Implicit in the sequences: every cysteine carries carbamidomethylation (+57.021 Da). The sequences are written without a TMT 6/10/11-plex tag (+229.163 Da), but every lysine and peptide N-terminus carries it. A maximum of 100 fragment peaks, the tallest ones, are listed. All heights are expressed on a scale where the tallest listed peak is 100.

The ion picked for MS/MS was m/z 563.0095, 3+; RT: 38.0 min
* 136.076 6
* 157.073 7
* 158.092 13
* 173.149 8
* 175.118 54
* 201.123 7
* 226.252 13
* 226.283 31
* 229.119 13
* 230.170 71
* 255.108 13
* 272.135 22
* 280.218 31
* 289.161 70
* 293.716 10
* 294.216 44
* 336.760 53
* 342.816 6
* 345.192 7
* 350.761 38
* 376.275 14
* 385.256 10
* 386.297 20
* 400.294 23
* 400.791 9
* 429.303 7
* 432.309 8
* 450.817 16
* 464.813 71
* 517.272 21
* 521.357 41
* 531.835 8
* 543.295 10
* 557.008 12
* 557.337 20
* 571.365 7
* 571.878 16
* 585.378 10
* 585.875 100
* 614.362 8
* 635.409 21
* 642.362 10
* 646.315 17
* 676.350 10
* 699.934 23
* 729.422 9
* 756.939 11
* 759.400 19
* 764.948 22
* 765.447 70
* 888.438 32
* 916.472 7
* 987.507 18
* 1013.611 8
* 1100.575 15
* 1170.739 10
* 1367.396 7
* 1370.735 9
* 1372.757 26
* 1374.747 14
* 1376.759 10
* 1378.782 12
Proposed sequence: KIVELEVENR
Certainty: 0.99
PTMs: only the fixed ones | Elemental formula: C69[13C]8H133N17[15N]2O22 | Monoisotopic mass: 1686.0082 Da | Explained intensity: 57% | Cleavages seen: 9 of 9 | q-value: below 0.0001
Fragment assignments:
158.092  y1-NH3
175.118  y1
201.123  internal VE-CO
229.119  internal VE
230.170  tag ion
272.135  y2-NH3
289.161  y2
294.216  b1++
350.761  b2++
400.294  b3++
464.813  b4++
517.272  y4
521.357  b5++
557.008  prec-H2O+++
557.337  prec-NH3+++
585.875  b6++
635.409  b7++
646.315  y5
699.934  b8++
759.400  y6
888.438  y7
987.507  y8
1170.739  b6

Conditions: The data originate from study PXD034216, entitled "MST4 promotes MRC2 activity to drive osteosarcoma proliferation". Sample: Homo sapiens. Proteins were digested with trypsin. Spectra were acquired by HCD fragmentation; the instrument was Orbitrap Fusion.